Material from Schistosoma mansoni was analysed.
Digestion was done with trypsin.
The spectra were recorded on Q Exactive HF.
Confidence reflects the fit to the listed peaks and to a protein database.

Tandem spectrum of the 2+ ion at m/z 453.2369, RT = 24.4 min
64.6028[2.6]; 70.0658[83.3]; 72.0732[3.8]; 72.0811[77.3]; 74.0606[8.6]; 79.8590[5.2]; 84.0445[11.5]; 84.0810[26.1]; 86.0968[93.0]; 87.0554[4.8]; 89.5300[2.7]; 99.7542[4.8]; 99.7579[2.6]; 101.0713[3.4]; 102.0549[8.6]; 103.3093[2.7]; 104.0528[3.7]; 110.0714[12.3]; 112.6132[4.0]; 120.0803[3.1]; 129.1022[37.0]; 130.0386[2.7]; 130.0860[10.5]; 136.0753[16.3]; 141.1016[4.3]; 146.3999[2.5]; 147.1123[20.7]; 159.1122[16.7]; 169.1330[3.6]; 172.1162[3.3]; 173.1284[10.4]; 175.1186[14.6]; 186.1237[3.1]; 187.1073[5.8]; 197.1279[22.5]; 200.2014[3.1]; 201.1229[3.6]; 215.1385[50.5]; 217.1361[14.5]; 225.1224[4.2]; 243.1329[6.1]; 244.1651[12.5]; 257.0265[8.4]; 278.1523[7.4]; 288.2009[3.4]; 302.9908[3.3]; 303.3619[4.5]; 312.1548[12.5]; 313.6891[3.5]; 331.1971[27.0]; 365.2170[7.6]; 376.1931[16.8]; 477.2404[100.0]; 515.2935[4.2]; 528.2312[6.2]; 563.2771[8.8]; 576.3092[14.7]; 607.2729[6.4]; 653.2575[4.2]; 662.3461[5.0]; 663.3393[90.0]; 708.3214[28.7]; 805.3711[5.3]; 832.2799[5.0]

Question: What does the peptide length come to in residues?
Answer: 8 residues long.

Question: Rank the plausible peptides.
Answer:
#1 ELSVTSNR: 0.98

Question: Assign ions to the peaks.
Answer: 175.1186 y1 | 376.1931 y3 | 477.2404 y4 | 576.3092 y5 | 663.3393 y6 | 243.1329 b2 | 225.1224 b2-18 | 312.1548 b3-18 | 102.0549 a1 | 215.1385 a2 | 159.1122 internal-SV-28 | 173.1284 internal-LS-28 | 187.1073 internal-SV | 201.1229 internal-LS | 72.0811 Imm-V | 74.0606 Imm-T | 84.0445 Imm-E-18 | 86.0968 Imm-L/I | 87.0554 Imm-N